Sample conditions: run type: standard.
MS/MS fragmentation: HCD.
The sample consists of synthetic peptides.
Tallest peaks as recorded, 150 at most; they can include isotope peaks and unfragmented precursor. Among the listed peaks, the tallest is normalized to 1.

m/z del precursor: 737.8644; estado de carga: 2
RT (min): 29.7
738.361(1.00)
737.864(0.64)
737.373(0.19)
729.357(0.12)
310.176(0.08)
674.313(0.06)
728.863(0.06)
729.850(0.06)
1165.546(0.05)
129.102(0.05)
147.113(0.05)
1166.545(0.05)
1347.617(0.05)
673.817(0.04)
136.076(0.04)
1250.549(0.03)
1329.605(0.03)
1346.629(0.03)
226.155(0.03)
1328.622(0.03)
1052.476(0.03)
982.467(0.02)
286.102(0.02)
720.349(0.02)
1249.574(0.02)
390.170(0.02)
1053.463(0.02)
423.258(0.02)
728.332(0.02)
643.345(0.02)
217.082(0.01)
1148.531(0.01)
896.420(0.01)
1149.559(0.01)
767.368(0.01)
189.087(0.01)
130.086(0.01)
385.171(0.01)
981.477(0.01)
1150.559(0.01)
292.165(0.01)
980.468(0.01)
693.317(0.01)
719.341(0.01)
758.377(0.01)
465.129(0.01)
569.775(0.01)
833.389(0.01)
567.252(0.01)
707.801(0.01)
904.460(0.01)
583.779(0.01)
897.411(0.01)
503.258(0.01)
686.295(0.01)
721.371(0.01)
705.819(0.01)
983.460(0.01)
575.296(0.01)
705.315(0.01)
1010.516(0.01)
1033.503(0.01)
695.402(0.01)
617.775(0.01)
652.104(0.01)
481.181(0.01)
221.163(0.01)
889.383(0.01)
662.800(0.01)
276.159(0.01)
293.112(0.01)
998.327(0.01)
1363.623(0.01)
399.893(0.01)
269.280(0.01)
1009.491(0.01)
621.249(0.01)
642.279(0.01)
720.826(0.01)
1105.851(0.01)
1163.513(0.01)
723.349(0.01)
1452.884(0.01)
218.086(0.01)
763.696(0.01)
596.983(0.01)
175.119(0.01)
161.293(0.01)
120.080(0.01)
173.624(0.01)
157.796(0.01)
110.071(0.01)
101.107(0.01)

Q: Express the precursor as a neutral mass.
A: (m/z − 1.00728) × 2 = 1473.714 Da.

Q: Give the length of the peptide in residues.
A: 12 residues.

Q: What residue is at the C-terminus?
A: K, that is, lysine.

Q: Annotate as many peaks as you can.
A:
101.11 → a1
120.08 → Imm-F
129.10 → y1-H2O
130.09 → y1-NH3
136.08 → Imm-Y
147.11 → y1
189.09 → int SE-CO
217.08 → int SE
226.16 → b2
292.17 → y2-H2O
310.18 → y2
423.26 → y3
643.35 → y5
673.82 → y11++
674.31 → y11++ isotope
728.86 → p-H2O++
729.36 → p-NH3++
737.86 → p++
738.36 → p++ isotope
904.46 → y7
1033.50 → y8
1052.48 → b9
1148.53 → b10-NH3
1165.55 → b10
1166.55 → b10 isotope
1249.57 → y10
1328.62 → b11
1329.61 → y11-NH3
1346.63 → y11

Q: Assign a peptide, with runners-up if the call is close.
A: KPSEEFNGYLYK (prob. 0.99)